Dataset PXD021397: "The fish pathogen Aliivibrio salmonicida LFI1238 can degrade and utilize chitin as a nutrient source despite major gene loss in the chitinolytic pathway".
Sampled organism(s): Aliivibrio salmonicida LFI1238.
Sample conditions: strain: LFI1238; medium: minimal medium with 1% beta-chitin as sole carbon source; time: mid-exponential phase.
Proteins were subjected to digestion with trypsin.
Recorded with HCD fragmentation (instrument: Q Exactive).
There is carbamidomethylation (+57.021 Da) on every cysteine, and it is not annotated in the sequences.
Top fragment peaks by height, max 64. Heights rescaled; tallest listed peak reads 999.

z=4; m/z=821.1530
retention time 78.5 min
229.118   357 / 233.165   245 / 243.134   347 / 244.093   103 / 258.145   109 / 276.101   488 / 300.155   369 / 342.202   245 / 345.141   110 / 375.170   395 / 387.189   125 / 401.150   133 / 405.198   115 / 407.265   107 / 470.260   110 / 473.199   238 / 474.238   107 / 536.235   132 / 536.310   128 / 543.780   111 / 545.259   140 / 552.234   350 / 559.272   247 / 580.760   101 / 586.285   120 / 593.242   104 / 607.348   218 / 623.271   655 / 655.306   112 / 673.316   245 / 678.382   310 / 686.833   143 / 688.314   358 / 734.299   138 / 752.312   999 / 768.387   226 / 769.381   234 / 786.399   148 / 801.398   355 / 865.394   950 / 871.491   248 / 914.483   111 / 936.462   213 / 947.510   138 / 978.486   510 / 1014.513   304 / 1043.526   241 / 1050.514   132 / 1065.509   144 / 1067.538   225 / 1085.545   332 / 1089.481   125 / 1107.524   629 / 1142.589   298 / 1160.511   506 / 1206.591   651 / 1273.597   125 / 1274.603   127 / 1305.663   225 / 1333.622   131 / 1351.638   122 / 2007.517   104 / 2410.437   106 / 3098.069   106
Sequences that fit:
  SITNEQILDAVAEM[Oxidation]SVMQVVELIEAM[Oxidation]EEK | low, 50%
  SITNEQILDAVAEMSVM[Oxidation]QVVELIEAM[Oxidation]EEK | low, 45%
The peaks do not settle the modification site.
Protein: Large ribosomal subunit protein bL12 (rplL, B6ENR4)
Protein positions: 2-30
Fragment matches, taking the likeliest candidate:
229.118   357 internal LD / 233.165   245 unknown / 243.134   347 internal EL / 244.093   103 internal NE / 258.145   109 y2-H2O / 276.101   488 unknown / 300.155   369 internal LDA / 342.202   245 internal ILD / 345.141   110 internal TNE / 375.170   395 unknown / 387.189   125 y3-H2O / 401.150   133 unknown / 405.198   115 y3 / 407.265   107 unknown / 470.260   110 internal QILD / 473.199   238 internal TNEQ / 474.238   107 unknown / 536.235   132 unknown / 536.310   128 unknown / 543.780   111 unknown / 545.259   140 b5 / 552.234   350 y4 / 559.272   247 y5-CH4SO / 580.760   101 unknown / 586.285   120 unknown / 593.242   104 unknown / 607.348   218 unknown / 623.271   655 y5 / 655.306   112 b6-H2O / 673.316   245 b6 / 678.382   310 unknown / 686.833   143 unknown / 688.314   358 y6-CH4SO / 734.299   138 y6-H2O / 752.312   999 y6 / 768.387   226 b7-H2O / 769.381   234 b7-NH3 / 786.399   148 b7 / 801.398   355 y7-CH4SO / 865.394   950 y7 / 871.491   248 unknown / 914.483   111 y8-CH4SO / 936.462   213 unknown / 947.510   138 unknown / 978.486   510 y8 / 1014.513   304 b9 / 1043.526   241 y9-CH4SO / 1050.514   132 unknown / 1065.509   144 unknown / 1067.538   225 b10-H2O / 1085.545   332 b10 / 1089.481   125 unknown / 1107.524   629 y9 / 1142.589   298 y10-CH4SO / 1160.511   506 unknown / 1206.591   651 y10 / 1273.597   125 unknown / 1274.603   127 unknown / 1305.663   225 y11 / 1333.622   131 unknown / 1351.638   122 unknown / 2007.517   104 unknown / 2410.437   106 unknown / 3098.069   106 unknown